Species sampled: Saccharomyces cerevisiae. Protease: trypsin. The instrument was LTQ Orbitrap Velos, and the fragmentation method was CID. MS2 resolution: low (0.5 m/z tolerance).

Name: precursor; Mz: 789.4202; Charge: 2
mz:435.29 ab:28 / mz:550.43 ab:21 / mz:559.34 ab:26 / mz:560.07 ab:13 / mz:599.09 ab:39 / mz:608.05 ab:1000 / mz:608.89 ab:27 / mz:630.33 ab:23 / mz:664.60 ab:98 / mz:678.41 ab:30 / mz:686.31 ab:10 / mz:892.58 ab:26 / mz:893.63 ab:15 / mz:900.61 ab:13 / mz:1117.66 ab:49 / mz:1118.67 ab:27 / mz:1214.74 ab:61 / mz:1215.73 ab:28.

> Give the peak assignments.
435.29,y3 +LFR
550.43,y4 +D
678.41,y5 +Q
892.58,y7 +TI
1117.66,y9 +PQ
559.34,y9²⁺
1214.74,y10 +P
608.05,y10²⁺
664.60,y11²⁺ +L
900.61,b8
599.09,y10-H2O²⁺
893.63,y7 isotope
1118.67,y9 isotope
1215.73,y10 isotope

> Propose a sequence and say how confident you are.
YSLPPQTIQDLFR (secure, 99%)